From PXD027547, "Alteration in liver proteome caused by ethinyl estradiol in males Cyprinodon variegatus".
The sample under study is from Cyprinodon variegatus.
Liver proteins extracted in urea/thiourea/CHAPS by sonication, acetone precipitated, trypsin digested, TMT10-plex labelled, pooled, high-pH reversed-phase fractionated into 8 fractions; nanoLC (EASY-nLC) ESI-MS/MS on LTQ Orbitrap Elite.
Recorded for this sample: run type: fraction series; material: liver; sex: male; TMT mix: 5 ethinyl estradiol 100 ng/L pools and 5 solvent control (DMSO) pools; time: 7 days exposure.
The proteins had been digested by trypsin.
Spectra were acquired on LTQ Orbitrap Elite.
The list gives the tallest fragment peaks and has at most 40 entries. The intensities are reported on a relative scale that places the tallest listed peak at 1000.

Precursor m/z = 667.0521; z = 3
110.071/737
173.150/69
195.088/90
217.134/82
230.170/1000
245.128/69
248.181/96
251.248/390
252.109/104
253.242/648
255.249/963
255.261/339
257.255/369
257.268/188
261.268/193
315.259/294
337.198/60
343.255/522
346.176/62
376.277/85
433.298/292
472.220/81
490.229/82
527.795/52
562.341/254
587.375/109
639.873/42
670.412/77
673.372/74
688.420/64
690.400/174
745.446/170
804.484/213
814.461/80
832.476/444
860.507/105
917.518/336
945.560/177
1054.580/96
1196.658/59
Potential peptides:
  [TMT6plex]-IPFTGSIHGGLQEGK[TMT6plex] [firm, 99%]
Modifications: a TMT 6/10/11-plex tag on the N-terminus and a TMT 6/10/11-plex tag on K15
Calculated mass: 1998.1304 Da
Precursor mass error: +2.0 ppm
Matched intensity: 63%
Bonds covered: 13 of 14
Residues whose order the peaks leave open: P2-F3
Annotated peaks:
110.071  imm(H)
195.088  internal HG
217.134  internal PF-CO
230.170  cleaved tag
245.128  internal PF
252.109  internal HGG
315.259  a1
343.255  b1
346.176  internal PFT
376.277  y1
433.298  y2
490.229  internal PFTGS
527.795  y8^2
562.341  y3
587.375  b3
670.412  b4-H2O
673.372  y4-NH3
688.420  b4
690.400  y4
745.446  b5
804.484  a6
814.461  b6-H2O
832.476  b6
860.507  y6
917.518  y7
945.560  b7
1054.580  y8
1196.658  b10